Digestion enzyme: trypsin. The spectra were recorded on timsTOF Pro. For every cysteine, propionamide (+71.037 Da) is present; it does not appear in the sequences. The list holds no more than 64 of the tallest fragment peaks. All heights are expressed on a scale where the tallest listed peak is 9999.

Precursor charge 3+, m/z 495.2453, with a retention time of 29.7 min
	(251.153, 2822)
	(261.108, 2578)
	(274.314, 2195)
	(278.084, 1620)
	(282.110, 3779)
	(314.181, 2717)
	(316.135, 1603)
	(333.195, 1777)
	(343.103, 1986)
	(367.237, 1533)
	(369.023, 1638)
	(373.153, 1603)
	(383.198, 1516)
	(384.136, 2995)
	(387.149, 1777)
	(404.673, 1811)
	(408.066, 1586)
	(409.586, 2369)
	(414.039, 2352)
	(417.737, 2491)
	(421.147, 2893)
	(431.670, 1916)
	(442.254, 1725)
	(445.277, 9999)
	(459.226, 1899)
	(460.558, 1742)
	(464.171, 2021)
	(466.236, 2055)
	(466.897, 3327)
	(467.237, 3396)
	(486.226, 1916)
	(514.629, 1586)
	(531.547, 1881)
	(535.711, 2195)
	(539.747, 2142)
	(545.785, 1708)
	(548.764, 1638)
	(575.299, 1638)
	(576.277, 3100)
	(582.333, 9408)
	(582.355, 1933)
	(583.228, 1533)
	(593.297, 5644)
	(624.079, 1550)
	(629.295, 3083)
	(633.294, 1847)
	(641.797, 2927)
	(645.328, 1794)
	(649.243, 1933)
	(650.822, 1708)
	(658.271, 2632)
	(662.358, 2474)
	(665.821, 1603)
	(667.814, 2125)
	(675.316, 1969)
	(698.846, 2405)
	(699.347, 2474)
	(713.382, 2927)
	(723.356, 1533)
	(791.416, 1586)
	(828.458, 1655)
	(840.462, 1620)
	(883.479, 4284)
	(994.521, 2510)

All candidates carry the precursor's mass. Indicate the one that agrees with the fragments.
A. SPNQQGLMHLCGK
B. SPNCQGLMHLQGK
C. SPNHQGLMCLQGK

The answer is SPNCQGLMHLQGK, option B.

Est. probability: 0.99
Peak identities:
  282.110 b3-NH3
  314.181 y3-H2O
  445.277 y4
  466.236 y12³⁺
  582.333 y5
  583.228 b5-H2O
  593.297 y10²⁺
  641.797 y11-NH3²⁺
  658.271 b6
  698.846 y12²⁺
  699.347 y12²⁺ M+1
  713.382 y6
  883.479 y8
  994.521 y9-NH3